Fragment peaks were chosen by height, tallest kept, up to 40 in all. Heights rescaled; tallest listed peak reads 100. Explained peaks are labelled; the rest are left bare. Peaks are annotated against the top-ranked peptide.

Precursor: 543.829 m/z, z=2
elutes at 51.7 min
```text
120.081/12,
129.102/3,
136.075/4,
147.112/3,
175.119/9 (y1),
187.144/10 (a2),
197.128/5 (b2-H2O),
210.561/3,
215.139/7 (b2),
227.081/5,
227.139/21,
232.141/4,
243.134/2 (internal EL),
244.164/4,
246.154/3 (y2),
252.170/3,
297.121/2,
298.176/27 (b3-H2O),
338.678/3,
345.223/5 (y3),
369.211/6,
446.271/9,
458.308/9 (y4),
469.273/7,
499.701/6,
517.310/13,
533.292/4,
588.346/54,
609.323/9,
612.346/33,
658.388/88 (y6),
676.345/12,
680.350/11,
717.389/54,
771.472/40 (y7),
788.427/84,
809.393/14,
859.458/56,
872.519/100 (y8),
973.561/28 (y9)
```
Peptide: ITTLAELVAR
Confidence: high, 99%
Mods: none
Chemical formula: C48H87N13O15
Calculated monoisotopic mass: 1085.6445 Da
Bonds covered: 8 of 9
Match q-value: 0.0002
Protein: Protease Do-like PDZ domain-containing protein (CHLRE_13g579901v5, A0A2K3D0A8)
Location: 551-560
Protein's organism: Chlamydomonas reinhardtii
Residues the ladder does not order: A5-E6

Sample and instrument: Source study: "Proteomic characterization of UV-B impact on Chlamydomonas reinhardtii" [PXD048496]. Sample: Chlamydomonas reinhardtii. Digest: trypsin. The mass spectrometer used for acquisition was Q Exactive HF.